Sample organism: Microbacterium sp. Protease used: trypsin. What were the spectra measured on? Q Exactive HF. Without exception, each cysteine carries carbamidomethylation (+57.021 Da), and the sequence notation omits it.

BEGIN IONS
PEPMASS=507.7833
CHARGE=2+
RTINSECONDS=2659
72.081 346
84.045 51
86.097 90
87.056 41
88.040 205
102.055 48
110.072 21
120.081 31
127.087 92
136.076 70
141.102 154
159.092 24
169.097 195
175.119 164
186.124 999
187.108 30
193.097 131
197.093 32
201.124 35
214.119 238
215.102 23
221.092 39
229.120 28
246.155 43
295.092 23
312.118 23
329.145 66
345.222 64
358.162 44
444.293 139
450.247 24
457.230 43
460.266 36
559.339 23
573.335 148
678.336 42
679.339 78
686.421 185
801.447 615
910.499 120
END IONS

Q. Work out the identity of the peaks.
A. y1 (175.12) | y2 (246.16) | y3 (345.22) | y4 (444.29) | y5 (573.34) | y6 (686.42) | y7 (801.45) | b2 (214.12) | b3 (329.15) | b2-17 (197.09) | b3-17 (312.12) | a1 (87.06) | a2 (186.12) | internal VD-28 (187.11) | internal DL-28 (201.12) | internal VD (215.10) | internal DL (229.12) | internal DLE (358.16) | internal VDLE (457.23) | V immonium (72.08) | E-18 immonium (84.05) | L/I immonium (86.10) | D immonium (88.04) | E immonium (102.06)

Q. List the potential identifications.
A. NVDLEVVAR (high)